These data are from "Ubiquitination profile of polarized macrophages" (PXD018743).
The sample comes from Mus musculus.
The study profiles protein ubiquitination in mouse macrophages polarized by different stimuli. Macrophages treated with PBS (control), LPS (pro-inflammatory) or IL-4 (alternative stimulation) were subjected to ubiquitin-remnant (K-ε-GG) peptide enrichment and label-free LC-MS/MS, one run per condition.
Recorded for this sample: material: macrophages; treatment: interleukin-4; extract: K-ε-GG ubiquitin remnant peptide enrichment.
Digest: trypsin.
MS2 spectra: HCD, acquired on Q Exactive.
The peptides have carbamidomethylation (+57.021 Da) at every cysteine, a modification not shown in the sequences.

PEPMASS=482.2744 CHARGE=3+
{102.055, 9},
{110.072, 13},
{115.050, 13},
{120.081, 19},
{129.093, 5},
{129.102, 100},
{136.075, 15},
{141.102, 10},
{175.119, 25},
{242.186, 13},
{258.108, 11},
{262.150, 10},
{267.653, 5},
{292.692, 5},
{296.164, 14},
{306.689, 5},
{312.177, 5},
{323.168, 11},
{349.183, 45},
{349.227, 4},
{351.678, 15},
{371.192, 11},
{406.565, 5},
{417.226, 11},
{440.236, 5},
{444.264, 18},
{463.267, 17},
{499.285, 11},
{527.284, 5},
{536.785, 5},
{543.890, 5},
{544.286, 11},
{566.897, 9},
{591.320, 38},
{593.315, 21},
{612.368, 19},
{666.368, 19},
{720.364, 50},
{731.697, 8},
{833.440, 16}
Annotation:
102.055  Imm-E
175.119  y1
242.186  b2
258.108  int(QE)
262.150  y2
296.164  y4 2+
306.689  b5 2+
349.183  y3
351.678  y5-H2O 2+
371.192  int(QEL)
417.226  y6 2+
499.285  b4
591.320  y4
593.315  y9-H2O 2+
612.368  b5
666.368  y10 2+
720.364  y5
833.440  y6
Likeliest peptide: LKQELLEK(gg)SSR
Confidence in the match: 0.99
Formula: C61H109N19O21; Calculated monoisotopic mass: 1443.8045 Da; Error: -2.2 ppm; Explained intensity: 54%; Cleavages seen: 9 of 10; Protein match: FK506-binding protein 15 (Fkbp15, Q6P9Q6); Precursor neutral mass: 1443.801 Da; Residues the ladder does not order: Q3-E4